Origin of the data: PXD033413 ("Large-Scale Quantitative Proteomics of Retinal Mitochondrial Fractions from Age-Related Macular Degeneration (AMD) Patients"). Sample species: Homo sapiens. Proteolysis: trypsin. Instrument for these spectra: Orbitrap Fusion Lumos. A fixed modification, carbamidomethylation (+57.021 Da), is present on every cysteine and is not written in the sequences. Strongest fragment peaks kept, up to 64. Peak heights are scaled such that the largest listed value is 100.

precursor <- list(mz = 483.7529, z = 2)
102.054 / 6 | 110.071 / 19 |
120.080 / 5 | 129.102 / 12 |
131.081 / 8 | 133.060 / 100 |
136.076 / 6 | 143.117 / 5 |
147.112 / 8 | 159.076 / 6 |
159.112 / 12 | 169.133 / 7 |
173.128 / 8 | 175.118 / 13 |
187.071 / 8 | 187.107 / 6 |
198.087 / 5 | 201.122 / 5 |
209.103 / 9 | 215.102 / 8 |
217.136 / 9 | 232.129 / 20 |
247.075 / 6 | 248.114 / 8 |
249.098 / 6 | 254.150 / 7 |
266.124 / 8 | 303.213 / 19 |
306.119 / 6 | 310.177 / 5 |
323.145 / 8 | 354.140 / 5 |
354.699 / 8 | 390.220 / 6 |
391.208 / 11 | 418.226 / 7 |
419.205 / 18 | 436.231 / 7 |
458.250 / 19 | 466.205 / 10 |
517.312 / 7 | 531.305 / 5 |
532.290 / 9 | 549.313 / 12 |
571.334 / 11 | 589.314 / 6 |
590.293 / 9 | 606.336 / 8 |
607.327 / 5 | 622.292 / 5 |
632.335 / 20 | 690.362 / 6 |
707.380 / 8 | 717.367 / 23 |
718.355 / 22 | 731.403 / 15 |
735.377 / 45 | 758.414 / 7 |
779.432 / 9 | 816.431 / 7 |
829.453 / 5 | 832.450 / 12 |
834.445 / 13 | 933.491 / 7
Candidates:
1) QHGLLGEVN: 99%
Modified residues: none | Chemical formula: C41H67N13O14 | Calculated monoisotopic mass: 965.4930 Da | Error: -1.9 ppm | Intensity explained: 52% | Cleavages seen: 7 of 8 | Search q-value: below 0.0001 | Taxon: Homo sapiens | Order taken from the database: Q1-H2
Ions assigned:
102.054,immonium E
110.071,immonium H
133.060,y1
187.071,int. GE
215.102,y2-NH3
232.129,y2
248.114,b2-H2O
249.098,b2-NH3
266.124,b2
306.119,b3-NH3
323.145,b3
419.205,b4-NH3
436.231,b4
531.305,b5-H2O
532.290,b5-NH3
549.313,b5
589.314,b6-NH3
606.336,b6
707.380,a7
717.367,b7-H2O
718.355,b7-NH3
735.377,b7
816.431,b8-H2O
834.445,b8
Probable second peptide in the scan: GTIMDTTVDVDKR, charge 3, m/z 484.24; its peaks: b2 159.076, y1 175.118, y2 303.213, y4 517.312, y5 632.335, y6 731.403, y7 832.450